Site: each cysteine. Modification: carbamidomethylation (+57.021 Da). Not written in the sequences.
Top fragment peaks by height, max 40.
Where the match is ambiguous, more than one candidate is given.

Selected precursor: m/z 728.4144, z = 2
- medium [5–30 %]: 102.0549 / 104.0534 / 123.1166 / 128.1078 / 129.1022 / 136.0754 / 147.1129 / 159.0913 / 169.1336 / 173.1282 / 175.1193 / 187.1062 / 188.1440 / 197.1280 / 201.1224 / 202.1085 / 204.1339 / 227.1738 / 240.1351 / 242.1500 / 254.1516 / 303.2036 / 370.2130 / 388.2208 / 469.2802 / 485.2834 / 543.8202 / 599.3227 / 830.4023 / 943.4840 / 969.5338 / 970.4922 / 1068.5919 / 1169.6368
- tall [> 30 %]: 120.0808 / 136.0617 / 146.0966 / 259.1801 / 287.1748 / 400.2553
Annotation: 120.0808 (immonium F) | 129.1022 (y1-H2O+) | 147.1129 (y1+) | 169.1336 (int. PV-CO) | 173.1282 (int. TV-CO) | 187.1062 (y2-NH3+) | 197.1280 (int. PV) | 201.1224 (int. TV) | 204.1339 (y2+) | 227.1738 (int. LL) | 254.1516 (int. PVG) | 259.1801 (a2+) | 287.1748 (b2+) | 303.2036 (y3+) | 370.2130 (b3-H2O+) | 388.2208 (b3+) | 400.2553 (y4+) | 469.2802 (b4-H2O+) | 830.4023 (b7+) | 943.4840 (b8+) | 969.5338 (y9+) | 1068.5919 (y10+) | 1169.6368 (y11+)
Best hit: (+26.02)-IFTVDNNLLPVGK (very likely)
Modifications: an acetaldehyde adduct on the N-terminus
Calculated monoisotopic mass: 1454.8133 Da
Precursor mass error: +0.6 ppm
Matched intensity: 66%
Bond coverage: 9 of 12
Protein match: Complement C3 (C3, P01027)
Species: Mus musculus
Stretches of unproven order: I1-F2, D5-N7

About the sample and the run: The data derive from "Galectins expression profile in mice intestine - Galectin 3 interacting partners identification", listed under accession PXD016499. Taxonomy: Mus musculus. Sample conditions: strain: C57BL/6; material: jejunum enterocytes. Proteolysis: trypsin. Ions fragmented via HCD.